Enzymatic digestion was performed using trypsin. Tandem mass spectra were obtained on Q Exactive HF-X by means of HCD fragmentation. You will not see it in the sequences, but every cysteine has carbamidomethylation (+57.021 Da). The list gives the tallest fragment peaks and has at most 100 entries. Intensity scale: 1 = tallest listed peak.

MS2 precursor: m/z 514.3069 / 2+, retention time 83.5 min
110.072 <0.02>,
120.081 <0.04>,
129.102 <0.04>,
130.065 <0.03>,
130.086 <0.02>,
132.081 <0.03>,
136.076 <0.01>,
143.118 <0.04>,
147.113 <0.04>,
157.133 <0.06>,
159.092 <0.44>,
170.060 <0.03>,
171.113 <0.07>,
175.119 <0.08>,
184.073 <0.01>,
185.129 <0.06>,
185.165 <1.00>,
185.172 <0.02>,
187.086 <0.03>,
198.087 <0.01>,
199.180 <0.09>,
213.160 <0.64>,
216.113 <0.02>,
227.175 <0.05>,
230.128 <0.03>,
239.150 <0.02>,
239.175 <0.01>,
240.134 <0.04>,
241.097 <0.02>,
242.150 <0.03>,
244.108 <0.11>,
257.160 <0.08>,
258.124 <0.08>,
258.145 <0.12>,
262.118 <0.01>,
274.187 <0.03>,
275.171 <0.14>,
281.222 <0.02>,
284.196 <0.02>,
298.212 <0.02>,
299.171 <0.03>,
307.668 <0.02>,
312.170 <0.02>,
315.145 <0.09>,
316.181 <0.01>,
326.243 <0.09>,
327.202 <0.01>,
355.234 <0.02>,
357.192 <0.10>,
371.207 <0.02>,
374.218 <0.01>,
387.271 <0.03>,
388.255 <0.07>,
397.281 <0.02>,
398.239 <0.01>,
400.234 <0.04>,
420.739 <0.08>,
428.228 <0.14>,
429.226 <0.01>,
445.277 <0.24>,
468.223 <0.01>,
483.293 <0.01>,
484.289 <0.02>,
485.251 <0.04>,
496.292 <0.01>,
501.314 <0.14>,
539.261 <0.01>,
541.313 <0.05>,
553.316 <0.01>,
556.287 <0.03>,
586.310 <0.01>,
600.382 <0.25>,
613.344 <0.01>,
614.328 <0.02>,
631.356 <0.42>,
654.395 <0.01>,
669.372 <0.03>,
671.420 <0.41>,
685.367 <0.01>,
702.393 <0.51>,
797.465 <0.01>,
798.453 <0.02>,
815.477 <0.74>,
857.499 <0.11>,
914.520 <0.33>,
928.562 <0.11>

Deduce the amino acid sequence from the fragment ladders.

Precursor (2+) at m/z 514.3069: neutral mass 1026.599 Da.

y ions in order from the C-terminus, measured from water plus a proton (19.018):
y1 175.119: +156.101 = R
y2 274.187: +99.068 = V
y3 387.271: +113.084 = L/I
y4 501.314: +114.043 = N
y5 600.382: +99.068 = V
y6 671.420: +71.038 = A
y7 857.499: +186.079 = W
y8 914.520: +57.021 = G
Taking the last y ion from MH+ leaves 113.09 = L/I

The b ions, taken from the N-terminus, build up from a proton (1.007):
b2 171.113: +170.106 = a gap that fits A + V, or G + L/I (order open)
b3 357.192: +186.079 = W
b4 428.228: +71.036 = A

Spectrum assigned to IGWAVNLVR (calc. 1026.597 Da). The mass differences alone cannot distinguish L from I.

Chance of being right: 99%
Peak annotations: 175.119 [y1]; 274.187 [y2]; 387.271 [y3]; 501.314 [y4]; 600.382 [y5]; 671.420 [y6]; 857.499 [y7]; 914.520 [y8]; 171.113 [b2]; 357.192 [b3]; 428.228 [b4]; 257.160 [y2-NH3]; 484.289 [y4-NH3]; 654.395 [y6-NH3]; 420.739 [y7-NH3²⁺]; 143.118 [a2]; 400.234 [a4]; 315.145 [int. GWA]; 327.202 [int. VNL]; 398.239 [int. AVNL]; 159.092 [imm W]